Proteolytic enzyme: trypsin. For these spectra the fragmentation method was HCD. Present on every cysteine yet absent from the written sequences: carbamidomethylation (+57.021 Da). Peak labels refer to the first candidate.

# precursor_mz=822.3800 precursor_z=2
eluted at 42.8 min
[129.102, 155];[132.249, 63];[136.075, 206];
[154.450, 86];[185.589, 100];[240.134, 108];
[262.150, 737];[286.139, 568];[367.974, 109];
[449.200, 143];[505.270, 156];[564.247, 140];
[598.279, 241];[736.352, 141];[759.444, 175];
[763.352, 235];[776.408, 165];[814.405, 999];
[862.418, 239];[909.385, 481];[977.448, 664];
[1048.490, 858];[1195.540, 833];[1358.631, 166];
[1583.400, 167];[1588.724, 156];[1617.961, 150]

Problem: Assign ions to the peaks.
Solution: Imm-Y at 136.075 | y2 at 262.150 | b3 at 286.139 | b4 at 449.200 | y4 at 505.270 | y10 2+ at 598.279 | y12 2+ at 736.352 | y6 at 763.352 | y7 at 862.418 | y8 at 977.448 | y9 at 1048.490 | y10 at 1195.540 | y11 at 1358.631

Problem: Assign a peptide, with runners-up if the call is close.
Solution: GDLYFAN[Deamidated]VEEKDSR (high)

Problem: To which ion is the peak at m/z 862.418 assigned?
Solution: m/z 862.418: y7, the last 7 residues (VEEKDSR), charge 1+.

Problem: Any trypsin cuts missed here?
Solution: 1, C-terminal to K11.

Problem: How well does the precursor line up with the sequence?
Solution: Taking 822.3810 as the calculated m/z, the error equals -1.2 ppm.

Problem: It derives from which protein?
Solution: Neural cell adhesion molecule L1-like protein (CHL1, O00533), residues 186 to 199.